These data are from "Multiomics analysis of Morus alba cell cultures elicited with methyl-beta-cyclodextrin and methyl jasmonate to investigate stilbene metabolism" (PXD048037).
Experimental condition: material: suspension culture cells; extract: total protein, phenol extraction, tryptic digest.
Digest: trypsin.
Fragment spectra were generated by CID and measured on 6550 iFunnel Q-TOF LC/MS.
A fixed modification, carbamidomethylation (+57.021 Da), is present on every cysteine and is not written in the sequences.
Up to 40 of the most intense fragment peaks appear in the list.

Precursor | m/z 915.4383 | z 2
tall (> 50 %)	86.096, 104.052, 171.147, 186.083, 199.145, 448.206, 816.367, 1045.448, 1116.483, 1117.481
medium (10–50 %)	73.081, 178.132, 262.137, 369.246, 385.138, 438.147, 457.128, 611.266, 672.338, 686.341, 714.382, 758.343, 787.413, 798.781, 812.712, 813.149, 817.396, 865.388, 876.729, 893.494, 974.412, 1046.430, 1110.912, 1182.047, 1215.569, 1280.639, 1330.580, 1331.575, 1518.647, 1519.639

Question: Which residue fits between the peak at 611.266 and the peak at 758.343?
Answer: The interval measures 147.077 and matches phenylalanine (F), residue mass 147.068.

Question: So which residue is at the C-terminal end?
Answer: K, lysine.

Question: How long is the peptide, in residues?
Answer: 17 residues in total.

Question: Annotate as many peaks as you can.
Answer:
- y_2 +DK, 262.14
- y_4 +GE, 448.21
- y_5 +Y, 611.27
- y_6 +F, 758.34
- y_8 +SE, 974.41
- y_9 +A, 1045.45
- y_10 +A, 1116.48
- y_11 +V, 1215.57
- y_12 +D, 1330.58
- y_14 +GM, 1518.65
- y_15++ +I, 816.37
- b_2 +VV, 199.15
- b_4 +IG, 369.25
- b_7 +MDV, 714.38
- a_2, 171.15
- imm L/I, 86.10
- imm M, 104.05
- y_10 isotope, 1117.48
- y_12 isotope, 1331.58
- y_14 isotope, 1519.64

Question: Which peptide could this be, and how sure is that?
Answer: VVIGMDVAASEFYGEDK
Confidence: high, 99%

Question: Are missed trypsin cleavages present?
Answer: Count: 0.

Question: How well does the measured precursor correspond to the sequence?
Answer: The calculated m/z comes out at 915.4349, for an error of +3.7 ppm.

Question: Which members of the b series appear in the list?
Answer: b2, b4 and b7.